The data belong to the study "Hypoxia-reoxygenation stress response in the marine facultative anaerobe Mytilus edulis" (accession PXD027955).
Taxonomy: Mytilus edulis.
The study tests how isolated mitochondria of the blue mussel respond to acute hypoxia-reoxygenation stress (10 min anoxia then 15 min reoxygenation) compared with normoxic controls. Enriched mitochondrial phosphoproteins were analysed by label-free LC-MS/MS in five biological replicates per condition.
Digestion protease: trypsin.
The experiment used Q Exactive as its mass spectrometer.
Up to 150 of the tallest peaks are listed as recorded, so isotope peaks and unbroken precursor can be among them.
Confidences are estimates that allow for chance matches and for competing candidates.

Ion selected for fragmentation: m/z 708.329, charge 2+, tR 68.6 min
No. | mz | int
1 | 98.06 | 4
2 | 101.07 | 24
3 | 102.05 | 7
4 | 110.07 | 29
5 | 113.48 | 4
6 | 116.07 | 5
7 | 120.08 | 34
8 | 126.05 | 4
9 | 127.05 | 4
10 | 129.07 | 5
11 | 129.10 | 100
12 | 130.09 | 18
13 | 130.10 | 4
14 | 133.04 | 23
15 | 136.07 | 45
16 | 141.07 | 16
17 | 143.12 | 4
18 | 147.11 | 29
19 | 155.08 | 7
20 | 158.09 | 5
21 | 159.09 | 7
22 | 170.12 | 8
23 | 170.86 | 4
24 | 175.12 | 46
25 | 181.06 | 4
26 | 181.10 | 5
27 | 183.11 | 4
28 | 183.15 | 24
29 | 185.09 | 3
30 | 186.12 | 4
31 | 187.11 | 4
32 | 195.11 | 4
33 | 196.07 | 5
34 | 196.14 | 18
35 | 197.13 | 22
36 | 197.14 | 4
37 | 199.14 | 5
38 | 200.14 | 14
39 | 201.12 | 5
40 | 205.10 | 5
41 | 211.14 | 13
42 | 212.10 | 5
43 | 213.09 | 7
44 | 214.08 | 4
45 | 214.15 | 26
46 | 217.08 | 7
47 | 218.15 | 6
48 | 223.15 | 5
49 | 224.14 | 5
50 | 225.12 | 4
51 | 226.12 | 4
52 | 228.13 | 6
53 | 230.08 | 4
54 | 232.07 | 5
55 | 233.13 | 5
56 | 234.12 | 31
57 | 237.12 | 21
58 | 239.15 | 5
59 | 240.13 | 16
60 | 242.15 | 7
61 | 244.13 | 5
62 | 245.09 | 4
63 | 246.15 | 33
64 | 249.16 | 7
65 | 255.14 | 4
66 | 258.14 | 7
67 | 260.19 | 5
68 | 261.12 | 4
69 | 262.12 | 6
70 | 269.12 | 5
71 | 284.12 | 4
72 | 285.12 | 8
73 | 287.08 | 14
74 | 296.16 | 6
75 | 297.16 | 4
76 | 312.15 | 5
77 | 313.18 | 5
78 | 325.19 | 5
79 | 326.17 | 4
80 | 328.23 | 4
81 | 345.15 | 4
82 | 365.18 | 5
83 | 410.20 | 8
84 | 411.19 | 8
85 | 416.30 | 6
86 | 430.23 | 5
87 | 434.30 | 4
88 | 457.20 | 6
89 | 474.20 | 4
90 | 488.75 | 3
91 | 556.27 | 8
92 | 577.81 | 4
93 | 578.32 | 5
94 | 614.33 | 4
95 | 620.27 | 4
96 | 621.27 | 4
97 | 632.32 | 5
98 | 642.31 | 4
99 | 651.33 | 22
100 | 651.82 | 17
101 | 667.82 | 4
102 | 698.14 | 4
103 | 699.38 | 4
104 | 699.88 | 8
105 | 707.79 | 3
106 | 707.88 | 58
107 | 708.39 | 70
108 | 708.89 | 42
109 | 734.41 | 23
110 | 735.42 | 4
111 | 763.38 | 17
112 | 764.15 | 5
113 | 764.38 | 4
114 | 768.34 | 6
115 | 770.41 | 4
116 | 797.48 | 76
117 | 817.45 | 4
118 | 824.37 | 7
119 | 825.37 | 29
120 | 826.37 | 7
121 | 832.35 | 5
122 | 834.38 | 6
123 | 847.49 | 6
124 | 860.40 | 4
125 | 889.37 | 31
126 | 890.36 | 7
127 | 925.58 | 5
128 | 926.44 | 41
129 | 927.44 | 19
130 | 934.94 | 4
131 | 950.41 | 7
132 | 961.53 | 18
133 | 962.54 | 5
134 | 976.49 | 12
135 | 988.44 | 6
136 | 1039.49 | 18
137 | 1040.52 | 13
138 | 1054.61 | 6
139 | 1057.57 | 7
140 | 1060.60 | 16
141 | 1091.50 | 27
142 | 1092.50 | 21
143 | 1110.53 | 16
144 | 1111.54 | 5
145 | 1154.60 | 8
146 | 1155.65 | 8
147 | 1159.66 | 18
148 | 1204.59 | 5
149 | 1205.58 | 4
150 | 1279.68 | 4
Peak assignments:
y1	147.11
y3	457.20
y4	620.27
y6	832.35
y7	889.37
y8	988.44
b2	242.15
b3	313.18
y1-H2O	129.10
y1-NH3	130.09
y4-CH4SO	556.27
y7-CH4SO	825.37
b2-H2O	224.14
b2-NH3	225.12
b3-NH3	296.16
b4-H2O	410.20
b4-NH3	411.19
a1	101.07
a2	214.15
imm Y	136.07
Match: QLADVGPDYM[+15.9949]YK - 0.99
PTMs: oxidation on M10
Calculated monoisotopic mass: 1414.6439 Da
Share of listed intensity explained: 21%
From protein: GGT1_5 (MEDL_13573, A0A8S3QVF2)
Residues: 22-33
Taxon: Mytilus edulis